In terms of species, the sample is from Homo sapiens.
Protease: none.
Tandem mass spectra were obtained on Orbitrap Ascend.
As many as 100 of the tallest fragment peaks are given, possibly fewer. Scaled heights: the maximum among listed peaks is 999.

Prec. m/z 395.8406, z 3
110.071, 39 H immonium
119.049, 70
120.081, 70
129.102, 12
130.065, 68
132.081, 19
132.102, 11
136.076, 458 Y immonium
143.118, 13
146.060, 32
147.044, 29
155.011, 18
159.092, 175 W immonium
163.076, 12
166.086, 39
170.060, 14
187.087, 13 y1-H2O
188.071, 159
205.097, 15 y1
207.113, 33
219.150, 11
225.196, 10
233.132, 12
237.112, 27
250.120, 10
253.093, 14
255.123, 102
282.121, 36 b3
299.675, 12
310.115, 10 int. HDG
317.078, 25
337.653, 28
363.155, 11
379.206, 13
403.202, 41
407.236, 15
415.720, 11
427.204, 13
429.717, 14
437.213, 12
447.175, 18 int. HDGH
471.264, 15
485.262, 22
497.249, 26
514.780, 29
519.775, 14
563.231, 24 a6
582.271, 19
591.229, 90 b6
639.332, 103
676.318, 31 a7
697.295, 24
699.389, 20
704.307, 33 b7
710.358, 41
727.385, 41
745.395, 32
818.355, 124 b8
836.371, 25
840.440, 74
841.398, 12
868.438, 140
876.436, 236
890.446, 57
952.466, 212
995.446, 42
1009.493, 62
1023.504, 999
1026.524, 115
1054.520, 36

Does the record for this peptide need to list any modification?
The answer is no.

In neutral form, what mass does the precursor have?
Taking the proton mass 1.00728 off the m/z and then multiplying by 3 gives 1184.500 Da.

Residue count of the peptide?
Peptide length = 10 residues.

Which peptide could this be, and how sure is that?
* GSHDGHINYW - very strong

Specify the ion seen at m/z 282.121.
The peak at m/z 282.121 is assigned to b3, which represents the first 3 residues (GSH), charge 1+.

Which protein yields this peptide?
WD repeat-containing protein 1 (WDR1, O75083), residues 340 to 349.

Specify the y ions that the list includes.
y1.

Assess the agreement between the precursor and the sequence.
We calculate m/z 395.8406, so the error is 0.0 ppm.